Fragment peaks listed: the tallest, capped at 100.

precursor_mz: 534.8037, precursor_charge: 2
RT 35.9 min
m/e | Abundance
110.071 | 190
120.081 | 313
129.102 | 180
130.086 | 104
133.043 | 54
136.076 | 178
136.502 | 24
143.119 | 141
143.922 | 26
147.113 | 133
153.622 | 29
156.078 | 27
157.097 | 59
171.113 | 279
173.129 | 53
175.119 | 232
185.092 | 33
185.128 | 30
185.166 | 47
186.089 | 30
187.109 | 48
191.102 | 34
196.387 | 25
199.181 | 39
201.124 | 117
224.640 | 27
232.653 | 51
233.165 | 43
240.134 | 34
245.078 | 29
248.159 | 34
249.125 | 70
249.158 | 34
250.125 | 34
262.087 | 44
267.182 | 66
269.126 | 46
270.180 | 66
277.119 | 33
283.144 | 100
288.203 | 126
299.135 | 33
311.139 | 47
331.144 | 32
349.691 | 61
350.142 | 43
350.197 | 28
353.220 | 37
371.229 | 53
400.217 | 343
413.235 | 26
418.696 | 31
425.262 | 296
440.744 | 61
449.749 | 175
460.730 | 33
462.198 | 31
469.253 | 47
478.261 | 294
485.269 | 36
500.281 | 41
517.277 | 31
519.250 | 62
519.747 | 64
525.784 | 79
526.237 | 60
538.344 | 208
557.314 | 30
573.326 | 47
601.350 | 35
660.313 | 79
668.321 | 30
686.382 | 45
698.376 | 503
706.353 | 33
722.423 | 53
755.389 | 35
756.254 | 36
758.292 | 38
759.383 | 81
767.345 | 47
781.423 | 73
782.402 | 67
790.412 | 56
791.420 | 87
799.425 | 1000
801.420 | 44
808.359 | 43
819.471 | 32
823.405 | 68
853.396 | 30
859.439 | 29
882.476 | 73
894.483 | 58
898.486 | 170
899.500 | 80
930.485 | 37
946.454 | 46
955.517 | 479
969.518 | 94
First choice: LGVTC(cam)IHIR
Match confidence: near certain, 99%
PTMs: carbamidomethylation on C5; Chemical formula: C46H81N15O12S; Precursor error: +1.7 ppm; Intensity explained: 59%; Cleavages seen: 8 of 8; Observed mass: 1067.593 Da
Assignments:
  175.119 y1
  288.203 y2
  425.262 y3
  538.344 y4
  698.376 y5
  349.691 y5++
  799.425 y6
  400.217 y6++
  898.486 y7
  449.749 y7++
  955.517 y8
  478.261 y8++
  171.113 b2
  270.180 b3
  371.229 b4
  894.483 b8
  782.402 y6-NH3
  440.744 y7-H2O++
  469.253 y8-H2O++
  353.220 b4-H2O
  143.119 a2
  129.102 int. GV-CO
  157.097 int. GV
  173.129 int. VT-CO
  201.124 int. VT
  262.087 int. TC(cam)
  110.071 H immonium
  133.043 C(cam) immonium

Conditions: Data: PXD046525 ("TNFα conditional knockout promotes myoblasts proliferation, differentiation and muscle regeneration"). This sample is of Mus musculus origin. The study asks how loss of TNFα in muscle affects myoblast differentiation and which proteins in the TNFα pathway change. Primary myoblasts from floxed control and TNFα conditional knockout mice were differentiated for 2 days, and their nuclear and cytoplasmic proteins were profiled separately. Sample details: material: primary myoblasts; genotype: floxed control (Tnf flox); time: 2 days differentiation; extract: cytoplasmic protein fraction. Digestion protease: trypsin. Instrument and fragmentation method: Orbitrap Exploris 480, HCD.